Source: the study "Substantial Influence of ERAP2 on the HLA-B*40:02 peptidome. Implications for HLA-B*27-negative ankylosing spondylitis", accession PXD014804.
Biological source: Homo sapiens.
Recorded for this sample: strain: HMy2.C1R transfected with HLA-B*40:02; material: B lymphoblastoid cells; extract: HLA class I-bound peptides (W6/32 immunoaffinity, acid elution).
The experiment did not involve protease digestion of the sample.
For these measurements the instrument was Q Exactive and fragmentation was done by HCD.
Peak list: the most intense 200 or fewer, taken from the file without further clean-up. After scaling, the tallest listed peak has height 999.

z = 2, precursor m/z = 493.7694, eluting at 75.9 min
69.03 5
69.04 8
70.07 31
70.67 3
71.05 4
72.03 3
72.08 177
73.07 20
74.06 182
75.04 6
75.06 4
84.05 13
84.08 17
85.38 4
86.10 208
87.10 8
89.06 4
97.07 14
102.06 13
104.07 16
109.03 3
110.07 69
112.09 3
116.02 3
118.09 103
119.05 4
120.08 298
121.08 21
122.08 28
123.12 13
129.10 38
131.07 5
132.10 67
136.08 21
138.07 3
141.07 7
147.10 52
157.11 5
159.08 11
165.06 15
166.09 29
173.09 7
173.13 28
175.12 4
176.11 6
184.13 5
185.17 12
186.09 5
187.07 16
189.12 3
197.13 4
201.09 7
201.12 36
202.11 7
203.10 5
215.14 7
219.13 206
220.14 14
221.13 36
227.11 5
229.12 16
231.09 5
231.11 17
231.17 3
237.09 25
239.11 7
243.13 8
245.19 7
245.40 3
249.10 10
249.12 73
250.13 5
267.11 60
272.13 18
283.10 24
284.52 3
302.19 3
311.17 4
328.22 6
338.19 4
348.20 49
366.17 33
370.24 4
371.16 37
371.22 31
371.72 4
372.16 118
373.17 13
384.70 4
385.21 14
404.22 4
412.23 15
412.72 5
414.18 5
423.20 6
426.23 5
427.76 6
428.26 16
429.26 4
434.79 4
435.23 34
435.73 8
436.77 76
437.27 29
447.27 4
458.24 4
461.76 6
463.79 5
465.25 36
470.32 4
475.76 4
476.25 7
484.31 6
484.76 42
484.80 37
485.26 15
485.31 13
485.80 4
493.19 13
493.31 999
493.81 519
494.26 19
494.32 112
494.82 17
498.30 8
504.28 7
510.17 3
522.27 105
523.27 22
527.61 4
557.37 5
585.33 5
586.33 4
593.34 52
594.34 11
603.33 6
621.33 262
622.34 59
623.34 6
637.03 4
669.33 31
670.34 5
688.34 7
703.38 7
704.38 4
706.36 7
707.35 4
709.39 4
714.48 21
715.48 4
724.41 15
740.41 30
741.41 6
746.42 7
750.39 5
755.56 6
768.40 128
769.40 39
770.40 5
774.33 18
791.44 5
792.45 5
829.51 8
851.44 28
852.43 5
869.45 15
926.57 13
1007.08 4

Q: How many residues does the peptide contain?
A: 9 residues long.

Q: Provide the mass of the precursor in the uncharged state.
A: The value is 985.524 Da, the product of (m/z − 1.00728) and 2.

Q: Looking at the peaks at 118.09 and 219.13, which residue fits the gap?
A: The match is threonine (T): gap 101.04, residue mass 101.05.

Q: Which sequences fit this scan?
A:
1. HEVVGVFTV	99%

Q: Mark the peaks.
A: 118.09 [y1], 219.13 [y2], 267.11 [b2], 465.25 [b4], 522.27 [b5], 621.33 [b6], 311.17 [b6++], 768.40 [b7], 384.70 [b7++], 869.45 [b8], 435.23 [b8++], 201.12 [y2-H2O], 504.28 [y5-H2O], 249.10 [b2-H2O], 603.33 [b6-H2O], 750.39 [b7-H2O], 851.44 [b8-H2O], 426.23 [b8-H2O++], 239.11 [a2], 593.34 [a6], 740.41 [a7], 484.76 [precursor-H2O++], 485.26 [precursor-NH3++], 221.13 [int FT-CO], 229.12 [int EV], 231.11 [int FT-H2O], 249.12 [int FT], 385.21 [int EVVG], 72.08 [imm(V)], 74.06 [imm(T)], 84.05 [imm(E-H2O)], 102.06 [imm(E)], 110.07 [imm(H)], 120.08 [imm(F)], 75.06 [imm(T) M+1], 121.08 [imm(F) M+1], 220.14 [y2 M+1], 250.13 [int FT M+1], 435.73 [b8++ M+1], 523.27 [b5 M+1], 594.34 [a6 M+1], 622.34 [b6 M+1], 623.34 [b6 M+2], 769.40 [b7 M+1], 770.40 [b7 M+2]

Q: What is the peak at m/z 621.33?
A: The ion observed at m/z 621.33 is b6. It represents the first 6 residues (HEVVGV), charge 1+.

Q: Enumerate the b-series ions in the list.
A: b2, b4, b5, b6, b7 and b8.

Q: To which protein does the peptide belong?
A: Cytosolic 10-formyltetrahydrofolate dehydrogenase (ALDH1L1, O75891), residues 24 to 32.